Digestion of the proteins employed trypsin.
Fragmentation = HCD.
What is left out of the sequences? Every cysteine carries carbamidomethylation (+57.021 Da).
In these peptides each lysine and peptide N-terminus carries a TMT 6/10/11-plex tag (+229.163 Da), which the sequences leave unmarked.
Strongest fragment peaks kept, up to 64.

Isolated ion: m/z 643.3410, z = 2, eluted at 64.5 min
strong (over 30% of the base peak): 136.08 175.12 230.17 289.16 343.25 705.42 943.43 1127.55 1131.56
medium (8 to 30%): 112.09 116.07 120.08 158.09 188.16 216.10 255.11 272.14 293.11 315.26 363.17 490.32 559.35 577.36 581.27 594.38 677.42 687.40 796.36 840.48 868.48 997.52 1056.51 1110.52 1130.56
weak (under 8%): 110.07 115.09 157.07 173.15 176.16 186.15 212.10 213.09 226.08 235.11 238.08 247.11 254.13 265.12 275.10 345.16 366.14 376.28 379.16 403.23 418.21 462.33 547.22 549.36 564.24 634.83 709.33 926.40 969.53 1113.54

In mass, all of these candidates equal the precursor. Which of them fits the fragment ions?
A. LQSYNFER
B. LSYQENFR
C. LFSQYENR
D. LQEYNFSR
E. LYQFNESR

C. Matches among the b and y ions: 3 for A, 3 for B, 13 for C, 3 for D and 3 for E.

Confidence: 0.99
Peak identities: 112.09 R-NH3 immonium, 120.08 F immonium, 136.08 Y immonium, 158.09 y1-NH3, 175.12 y1, 216.10 SQ internal, 230.17 cleaved tag, 235.11 FS internal, 265.12 YE-CO internal, 272.14 y2-NH3, 275.10 YE-H2O internal, 289.16 y2, 293.11 YE internal, 315.26 a1, 343.25 b1, 345.16 FSQ-H2O internal, 363.17 FSQ internal, 379.16 SQY internal, 418.21 y3, 462.33 a2, 490.32 b2, 549.36 a3, 559.35 b3-H2O, 564.24 y4-NH3, 577.36 b3, 581.27 y4, 634.83 precursor-NH3(2+), 677.42 a4, 687.40 b4-H2O, 705.42 b4, 709.33 y5, 796.36 y6, 840.48 a5, 868.48 b5, 926.40 y7-NH3, 943.43 y7, 969.53 a6, 997.52 b6